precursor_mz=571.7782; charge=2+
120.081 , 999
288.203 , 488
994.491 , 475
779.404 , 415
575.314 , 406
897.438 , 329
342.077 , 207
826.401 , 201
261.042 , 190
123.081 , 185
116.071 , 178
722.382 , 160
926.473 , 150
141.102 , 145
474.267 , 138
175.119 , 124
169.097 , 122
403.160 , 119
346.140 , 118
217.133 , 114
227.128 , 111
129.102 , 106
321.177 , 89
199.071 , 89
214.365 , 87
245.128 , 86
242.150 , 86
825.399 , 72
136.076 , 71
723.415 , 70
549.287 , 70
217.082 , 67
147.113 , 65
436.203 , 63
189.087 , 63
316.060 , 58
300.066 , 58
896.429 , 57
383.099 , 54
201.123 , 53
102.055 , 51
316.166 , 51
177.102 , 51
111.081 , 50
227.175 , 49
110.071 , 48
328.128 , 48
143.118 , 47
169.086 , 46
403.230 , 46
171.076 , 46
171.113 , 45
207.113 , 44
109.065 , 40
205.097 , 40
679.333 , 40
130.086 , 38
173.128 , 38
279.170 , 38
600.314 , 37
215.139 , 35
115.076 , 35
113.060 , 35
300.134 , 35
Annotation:
175.12	y_1
288.20	y_2
403.23	y_3
474.27	y_4
575.31	y_5
722.38	y_6
779.40	y_7
926.47	y_8
217.08	b_2
199.07	b_2-H2O
346.14	b_3-H2O
403.16	b_4-H2O
102.06	a_1
189.09	a_2
177.10	internal-FG-CO
205.10	internal-FG
120.08	immonium F
Top candidate: ESFGFTADLR (0.99)
Mods: none
Formula: C51H75N13O17
Theoretical neutral mass: 1141.5404 Da
Precursor mass error: +1.3 ppm
Cleavages seen: 8 of 9
Taxon: Homo sapiens
Order taken from the database: E1-S2

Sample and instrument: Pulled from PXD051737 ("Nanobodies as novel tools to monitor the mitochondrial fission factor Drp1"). The biological source of the sample is Homo sapiens. The protease used was trypsin. Measured on Q Exactive HF. The peak lists were processed by MaxQuant, which moves fragments of known charge to their 1+ m/z.